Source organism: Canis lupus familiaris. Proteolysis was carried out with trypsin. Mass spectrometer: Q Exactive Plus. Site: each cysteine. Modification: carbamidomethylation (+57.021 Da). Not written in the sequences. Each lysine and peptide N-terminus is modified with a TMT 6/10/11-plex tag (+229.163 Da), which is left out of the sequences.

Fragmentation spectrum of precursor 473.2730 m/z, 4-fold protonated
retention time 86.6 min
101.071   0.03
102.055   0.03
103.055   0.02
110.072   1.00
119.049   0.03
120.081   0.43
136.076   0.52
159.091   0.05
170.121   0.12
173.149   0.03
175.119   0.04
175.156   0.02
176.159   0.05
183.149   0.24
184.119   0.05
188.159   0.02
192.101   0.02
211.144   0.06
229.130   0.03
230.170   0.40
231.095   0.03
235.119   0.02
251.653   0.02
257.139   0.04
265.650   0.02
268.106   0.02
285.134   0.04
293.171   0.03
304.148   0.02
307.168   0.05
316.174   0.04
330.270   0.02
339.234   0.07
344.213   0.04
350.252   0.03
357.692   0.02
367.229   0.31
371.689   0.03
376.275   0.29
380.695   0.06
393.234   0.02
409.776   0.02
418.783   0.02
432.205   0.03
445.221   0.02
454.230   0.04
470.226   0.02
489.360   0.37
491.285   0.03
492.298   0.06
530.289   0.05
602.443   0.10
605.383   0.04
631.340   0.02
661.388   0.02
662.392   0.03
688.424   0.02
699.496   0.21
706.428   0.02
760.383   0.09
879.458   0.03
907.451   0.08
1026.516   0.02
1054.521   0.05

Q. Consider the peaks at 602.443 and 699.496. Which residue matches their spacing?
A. A difference of 97.053 is observed; it matches proline (P), residue mass 97.053.

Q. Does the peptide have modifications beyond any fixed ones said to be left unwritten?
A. Modifications to report: none.

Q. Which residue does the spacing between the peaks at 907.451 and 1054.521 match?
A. Gap of 147.070 observed, consistent with residue mass 147.068 for phenylalanine (F).

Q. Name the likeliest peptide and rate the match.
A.
  HYTEFFHPILK 99%

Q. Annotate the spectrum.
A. 110.072 (imm H); 136.076 (imm Y); 120.081 (imm F); 230.170 (intact tag); 489.360 (y2); 367.229 (b1); 376.275 (y1); 183.149 (int PI-CO); 699.496 (y4); 602.443 (y3); 760.383 (b4); 907.451 (b5); 339.234 (a1); 211.144 (int PI); 380.695 (b4^2); 1054.521 (b6); 307.168 (b3-H2O^2); 530.289 (b2); 184.119 (b1^2); 257.139 (int FH-CO); 285.134 (int FH); 454.230 (b5^2); 316.174 (b3^2); 371.689 (b4-H2O^2); 350.252 (y4^2); 231.095 (int TE); 102.055 (imm E); 879.458 (a5); 432.205 (int FFH); 631.340 (b3); 418.783 (y5^2); 445.221 (b5-H2O^2); 235.119 (int HP); 265.650 (b2^2)